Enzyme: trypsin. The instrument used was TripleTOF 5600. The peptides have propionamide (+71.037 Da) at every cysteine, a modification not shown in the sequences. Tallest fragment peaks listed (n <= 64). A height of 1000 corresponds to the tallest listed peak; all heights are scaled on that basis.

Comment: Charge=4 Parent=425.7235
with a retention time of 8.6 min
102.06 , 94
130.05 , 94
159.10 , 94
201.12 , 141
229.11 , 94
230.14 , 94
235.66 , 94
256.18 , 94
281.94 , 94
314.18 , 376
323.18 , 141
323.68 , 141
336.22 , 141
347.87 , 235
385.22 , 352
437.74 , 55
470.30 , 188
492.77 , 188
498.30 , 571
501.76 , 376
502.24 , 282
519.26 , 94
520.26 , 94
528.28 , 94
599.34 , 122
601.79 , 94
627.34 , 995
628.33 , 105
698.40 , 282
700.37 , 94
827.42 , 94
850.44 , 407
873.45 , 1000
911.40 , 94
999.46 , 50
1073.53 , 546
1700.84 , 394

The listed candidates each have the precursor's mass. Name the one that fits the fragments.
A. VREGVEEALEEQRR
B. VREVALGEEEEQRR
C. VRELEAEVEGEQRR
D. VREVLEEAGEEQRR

C fits best.

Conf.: secure
Fragment annotation: [(230.14, "y3++"), (256.18, "b2+"), (314.18, "b5++"), (323.18, "y5++"), (385.22, "b3+"), (498.30, "b4+"), (519.26, "b9-H2O++"), (528.28, "b9++"), (601.79, "y10++"), (627.34, "b5+"), (827.42, "b7+"), (850.44, "p++"), (873.45, "y7+"), (1073.53, "y9+")]